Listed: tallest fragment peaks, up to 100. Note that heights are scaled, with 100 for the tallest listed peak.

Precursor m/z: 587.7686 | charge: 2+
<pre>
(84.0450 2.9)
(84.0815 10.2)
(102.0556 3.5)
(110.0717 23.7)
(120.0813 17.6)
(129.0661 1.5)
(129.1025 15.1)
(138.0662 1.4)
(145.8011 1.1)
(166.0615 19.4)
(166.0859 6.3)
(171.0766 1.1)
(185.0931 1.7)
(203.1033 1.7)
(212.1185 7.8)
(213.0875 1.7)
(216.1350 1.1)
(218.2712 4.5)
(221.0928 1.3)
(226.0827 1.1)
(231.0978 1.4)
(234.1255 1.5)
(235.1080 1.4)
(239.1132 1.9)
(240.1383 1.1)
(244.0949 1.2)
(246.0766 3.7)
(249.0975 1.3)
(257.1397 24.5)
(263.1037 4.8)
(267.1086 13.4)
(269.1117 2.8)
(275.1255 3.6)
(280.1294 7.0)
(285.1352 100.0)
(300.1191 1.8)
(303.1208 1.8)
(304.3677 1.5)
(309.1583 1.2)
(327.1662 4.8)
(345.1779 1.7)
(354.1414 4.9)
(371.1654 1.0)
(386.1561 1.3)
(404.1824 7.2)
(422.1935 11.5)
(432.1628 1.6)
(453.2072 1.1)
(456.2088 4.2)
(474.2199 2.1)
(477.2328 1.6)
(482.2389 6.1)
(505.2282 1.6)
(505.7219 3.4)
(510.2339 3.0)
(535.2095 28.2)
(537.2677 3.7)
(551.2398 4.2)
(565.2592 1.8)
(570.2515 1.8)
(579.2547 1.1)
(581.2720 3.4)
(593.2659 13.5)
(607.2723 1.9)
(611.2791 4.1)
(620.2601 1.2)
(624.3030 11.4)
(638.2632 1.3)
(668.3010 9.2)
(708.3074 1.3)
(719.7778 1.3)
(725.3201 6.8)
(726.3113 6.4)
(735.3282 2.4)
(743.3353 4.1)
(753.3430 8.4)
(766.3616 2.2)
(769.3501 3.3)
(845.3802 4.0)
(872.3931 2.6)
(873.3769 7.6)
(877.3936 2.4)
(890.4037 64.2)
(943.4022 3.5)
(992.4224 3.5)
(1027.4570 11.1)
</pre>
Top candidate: FHHESKENF
Est. probability: 0.99
Other possibilities: nothing close
PTMs: none
Precursor mass error: +2.0 ppm
Matched intensity: 69%
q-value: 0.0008
Organism: Homo sapiens
Residues the ladder does not order: none
Peak assignments: 166.0859 (y1) | 280.1294 (y2) | 537.2677 (y4) | 624.3030 (y5) | 753.3430 (y6) | 890.4037 (y7) | 1027.4570 (y8) | 285.1352 (b2) | 422.1935 (b3) | 551.2398 (b4) | 638.2632 (b5) | 766.3616 (b6) | 505.2282 (b8++) | 263.1037 (y2-NH3) | 607.2723 (y5-NH3) | 735.3282 (y6-H2O) | 872.3931 (y7-H2O) | 873.3769 (y7-NH3) | 505.7219 (y8-NH3++) | 404.1824 (b3-H2O) | 620.2601 (b5-H2O) | 877.3936 (b7-H2O) | 992.4224 (b8-NH3) | 257.1397 (a2) | 579.2547 (p-NH3++) | 216.1350 (int SK) | 226.0827 (int EN-H2O) | 239.1132 (int HE-CO) | 244.0949 (int EN) | 249.0975 (int HE-H2O) | 267.1086 (int HE) | 275.1255 (int HH) | 327.1662 (int ESK-H2O) | 345.1779 (int ESK) | 354.1414 (int HES) | 474.2199 (int ESKE) | 482.2389 (int HESK) | 84.0450 (immonium E-H2O) | 84.0815 (immonium K-NH3) | 102.0556 (immonium E) | 110.0717 (immonium H) | 120.0813 (immonium F)

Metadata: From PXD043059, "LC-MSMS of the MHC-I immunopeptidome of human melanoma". Source species: Homo sapiens. Sample details: extract: MHC class I immunoprecipitated peptides. The peptides were not produced by a protease digestion step. Acquisition was done on orbitrap.